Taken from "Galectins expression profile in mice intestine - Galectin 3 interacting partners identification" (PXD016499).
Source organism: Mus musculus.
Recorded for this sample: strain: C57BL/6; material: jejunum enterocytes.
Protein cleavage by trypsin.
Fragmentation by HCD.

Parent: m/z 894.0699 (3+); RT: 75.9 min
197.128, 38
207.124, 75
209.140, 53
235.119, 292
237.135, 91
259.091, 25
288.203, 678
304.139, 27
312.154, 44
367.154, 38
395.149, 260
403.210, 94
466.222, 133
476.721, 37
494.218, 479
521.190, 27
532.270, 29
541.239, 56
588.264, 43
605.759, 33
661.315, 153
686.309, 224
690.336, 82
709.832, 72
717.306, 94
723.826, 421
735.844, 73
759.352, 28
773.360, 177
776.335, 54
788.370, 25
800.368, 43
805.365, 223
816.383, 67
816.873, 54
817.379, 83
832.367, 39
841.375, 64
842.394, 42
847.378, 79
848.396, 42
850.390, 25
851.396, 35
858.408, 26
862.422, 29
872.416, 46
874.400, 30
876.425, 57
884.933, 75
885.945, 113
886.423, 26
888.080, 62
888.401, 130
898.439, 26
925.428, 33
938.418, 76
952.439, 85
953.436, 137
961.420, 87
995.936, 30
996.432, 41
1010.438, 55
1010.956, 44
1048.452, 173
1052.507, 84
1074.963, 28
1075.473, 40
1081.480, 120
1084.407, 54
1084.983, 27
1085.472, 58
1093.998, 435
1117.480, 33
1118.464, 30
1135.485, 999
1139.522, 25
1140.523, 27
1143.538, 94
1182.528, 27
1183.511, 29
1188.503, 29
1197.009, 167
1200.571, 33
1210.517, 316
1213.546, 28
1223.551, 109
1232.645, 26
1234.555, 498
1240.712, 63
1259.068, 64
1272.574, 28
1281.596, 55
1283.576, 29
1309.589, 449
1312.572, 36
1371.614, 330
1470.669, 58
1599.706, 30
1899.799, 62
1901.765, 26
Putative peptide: (+26.02)-HAC(+57.02)VPVDFEEVHVSSNADEEDIR
Confidence: 40%
Lower-ranked matches: another sequence or form 60%
Measured neutral mass: 2679.188 Da
Marked peaks: 197.13: int(VP), 207.12: a2, 209.14: int(VH-CO), 235.12: b2, 237.14: int(VH), 259.09: int(EE), 288.20: y2, 312.15: int(PVD), 367.15: a3, 395.15: b3, 466.22: a4, 476.72: b8++, 494.22: b4, 521.19: int(DFEE), 532.27: y4, 541.24: b9++, 588.26: int(PVDFE), 605.76: b10++, 661.32: y5, 686.31: y12++, 690.34: b6, 717.31: int(PVDFEE), 723.83: b12++, 735.84: y13++, 773.36: b13++, 776.34: y6, 800.37: y14++, 805.37: b7, 816.87: b14++, 817.38: b14++ iso1, 847.38: y7, 851.40: b15-H2O++, 888.40: prec-NH3+++, 938.42: y16++, 952.44: b8, 961.42: y8, 995.94: y17++, 996.43: y17++ iso1, 1010.44: b18++, 1048.45: y9, 1074.96: b19++, 1075.47: b19++ iso1, 1081.48: b9, 1084.98: y19-H2O++, 1085.47: y19-NH3++, 1094.00: y19++, 1117.48: y10-H2O, 1118.46: y10-NH3, 1135.49: y10, 1143.54: y20++, 1182.53: a10, 1188.50: b21-NH3++, 1197.01: b21++, 1210.52: b10, 1223.55: y21++, 1234.56: y11, 1259.07: y22++, 1281.60: a11, 1309.59: b11, 1371.61: y12, 1470.67: y13, 1599.71: y14